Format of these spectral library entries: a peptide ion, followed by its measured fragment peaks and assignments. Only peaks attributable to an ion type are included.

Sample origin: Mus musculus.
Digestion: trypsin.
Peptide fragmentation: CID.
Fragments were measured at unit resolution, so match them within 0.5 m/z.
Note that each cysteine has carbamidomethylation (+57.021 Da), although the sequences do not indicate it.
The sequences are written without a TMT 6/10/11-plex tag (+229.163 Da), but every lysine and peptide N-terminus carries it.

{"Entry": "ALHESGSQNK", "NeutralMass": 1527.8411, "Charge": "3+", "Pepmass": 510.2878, "peaks": [[276.2, 4, "b3²⁺"], [340.8, 13, "b4²⁺"], [376.2, 6, "y1"], [384.2, 13, "b5²⁺"], [403.6, 5, "b6-H2O²⁺"], [412.7, 9, "b6²⁺"], [414.2, 3, "b2"], [425.1, 2, "y6²⁺"], [447.2, 9, "b7-H2O²⁺"], [456.2, 12, "b7²⁺"], [489.5, 2, "y7²⁺"], [490.2, 21, "y2"], [491.0, 3, "y2 13C"], [504.4, 100, "parent-H2O³⁺"], [520.3, 12, "b8²⁺"], [551.2, 10, "b3"], [552.2, 1, "b3 13C"], [577.2, 9, "b9²⁺"], [618.1, 7, "y3"], [619.3, 1, "y3 13C"], [680.2, 4, "b4"], [705.2, 4, "y4"], [762.3, 7, "y5"], [849.2, 5, "y6"]]}
Reliability: confident

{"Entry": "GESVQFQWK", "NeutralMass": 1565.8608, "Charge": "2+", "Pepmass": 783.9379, "peaks": [[376.1, 73, "y1"], [416.2, 51, "b2"], [503.1, 34, "b3"], [562.2, 90, "y2"], [563.2, 27, "y2 13C"], [602.2, 47, "b4"], [690.3, 62, "y3"], [691.5, 14, "y3 13C"], [730.1, 99, "b5"], [731.1, 29, "b5 13C"], [837.2, 74, "y4"], [877.1, 50, "b6"], [878.2, 18, "b6 13C"], [965.3, 58, "y5"], [966.2, 14, "y5 13C"], [1005.3, 100, "b7"], [1006.3, 25, "b7 13C"], [1151.5, 52, "y7"], [1152.7, 17, "y7 13C"], [1191.4, 41, "b8"]]}
Reliability: confident

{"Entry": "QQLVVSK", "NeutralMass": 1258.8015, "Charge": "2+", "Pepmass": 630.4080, "peaks": [[330.2, 8, "a1"], [358.2, 26, "b1 or y1-H2O"], [376.1, 17, "y1"], [463.1, 32, "y2"], [486.2, 20, "b2"], [562.1, 39, "y3"], [571.1, 6, "a3"], [599.2, 42, "b3"], [621.6, 100, "parent-H2O²⁺"], [661.2, 29, "y4"], [662.1, 5, "y4 13C"], [698.2, 33, "b4"], [699.2, 5, "b4 13C"], [774.2, 20, "y5"], [797.3, 21, "b5"], [798.2, 6, "b5 13C"], [884.2, 12, "b6"], [902.4, 43, "y6"]]}
Reliability: confident

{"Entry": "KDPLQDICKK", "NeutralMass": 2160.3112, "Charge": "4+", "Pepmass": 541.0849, "peaks": [[351.7, 92, "b2²⁺"], [503.8, 11, "y4²⁺"], [578.2, 6, "b6²⁺"], [625.3, 3, "y6²⁺"], [730.4, 100, "y8²⁺"]]}
Reliability: confident